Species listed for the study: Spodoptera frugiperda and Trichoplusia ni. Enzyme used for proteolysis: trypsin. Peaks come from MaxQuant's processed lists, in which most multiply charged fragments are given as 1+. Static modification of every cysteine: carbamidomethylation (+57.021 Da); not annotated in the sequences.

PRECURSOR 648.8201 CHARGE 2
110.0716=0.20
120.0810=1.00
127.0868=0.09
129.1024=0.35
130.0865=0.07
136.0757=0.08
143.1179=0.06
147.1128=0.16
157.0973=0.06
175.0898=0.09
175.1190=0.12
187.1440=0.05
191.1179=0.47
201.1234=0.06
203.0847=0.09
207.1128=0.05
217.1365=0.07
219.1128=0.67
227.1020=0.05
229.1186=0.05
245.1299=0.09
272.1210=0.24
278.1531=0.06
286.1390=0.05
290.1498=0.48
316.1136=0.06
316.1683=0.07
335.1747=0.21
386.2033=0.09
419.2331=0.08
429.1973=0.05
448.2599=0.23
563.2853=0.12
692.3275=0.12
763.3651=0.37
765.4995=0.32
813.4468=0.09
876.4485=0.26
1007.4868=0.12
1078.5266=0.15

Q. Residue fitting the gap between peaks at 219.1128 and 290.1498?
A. Observed 71.0370, residue mass 71.0371, matched to alanine (A).

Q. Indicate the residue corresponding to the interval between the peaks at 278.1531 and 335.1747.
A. A difference of 57.0216 is observed; it matches glycine (G), residue mass 57.0215.

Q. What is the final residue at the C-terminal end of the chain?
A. K, that is, lysine.

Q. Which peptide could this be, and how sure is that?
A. FAAMLAEDLGMK (confidence 99%)

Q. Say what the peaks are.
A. 147.1128 y1 | 278.1531 y2 | 335.1747 y3 | 448.2599 y4 | 563.2853 y5 | 692.3275 y6 | 763.3651 y7 | 876.4485 y8 | 1007.4868 y9 | 1078.5266 y10 | 219.1128 b2 | 290.1498 b3 | 129.1024 y1-H2O | 130.0865 y1-NH3 | 191.1179 a2 | 175.0898 int(AM-CO) | 201.1234 int(DL-CO) | 203.0847 int(AM) | 217.1365 int(ML-CO) | 229.1186 int(DL) | 245.1299 int(ML) | 286.1390 int(DLG) | 316.1136 int(AED) | 316.1683 int(AML) | 429.1973 int(LAED) | 120.0810 imm(F)